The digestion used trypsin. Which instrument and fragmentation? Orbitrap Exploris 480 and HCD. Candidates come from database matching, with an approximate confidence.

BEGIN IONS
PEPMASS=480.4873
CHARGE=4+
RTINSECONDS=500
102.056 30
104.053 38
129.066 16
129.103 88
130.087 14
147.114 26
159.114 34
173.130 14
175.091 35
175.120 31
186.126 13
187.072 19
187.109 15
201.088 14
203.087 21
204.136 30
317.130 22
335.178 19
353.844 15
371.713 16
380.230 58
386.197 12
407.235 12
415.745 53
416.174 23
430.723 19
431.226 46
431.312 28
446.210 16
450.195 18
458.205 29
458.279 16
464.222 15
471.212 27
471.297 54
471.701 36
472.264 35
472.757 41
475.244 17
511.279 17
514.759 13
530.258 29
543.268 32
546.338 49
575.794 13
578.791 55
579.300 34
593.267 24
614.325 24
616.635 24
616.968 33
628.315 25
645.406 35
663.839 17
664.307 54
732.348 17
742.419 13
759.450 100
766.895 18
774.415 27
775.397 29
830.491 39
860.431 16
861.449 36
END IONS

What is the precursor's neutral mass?
Evaluating 4 × (m/z − 1.00728) gives 1917.920 Da.

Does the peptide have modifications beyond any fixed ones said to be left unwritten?
None.

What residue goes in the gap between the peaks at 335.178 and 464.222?
The residue matching the gap of 129.044 is glutamate (E), residue mass 129.043.

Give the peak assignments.
147.114  y1
204.136  y2
335.178  y3
464.222  y4
593.267  y5
664.307  y6
860.431  y8
430.723  y8++
766.895  y14++
616.635  y17+++
129.066  b2
530.258  b10++
353.844  b10+++
578.791  b11++
386.197  b11+++
628.315  b12++
663.839  b13++
129.103  y1-H2O
130.087  y1-NH3
186.126  y2-H2O
187.109  y2-NH3
446.210  y4-H2O
102.056  imm(E)
104.053  imm(M)
616.968  y17+++ iso1

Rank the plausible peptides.
AGEETGKRTEPVAEEMGK
Reliability: confident, 99%

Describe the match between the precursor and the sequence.
The theoretical m/z is 480.4848, which gives an error of +5.1 ppm.

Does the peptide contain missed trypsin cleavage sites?
The count is 2, after K7 and R8.

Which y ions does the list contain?
y1, y2, y3, y4, y5, y6, y8, y14 and y17.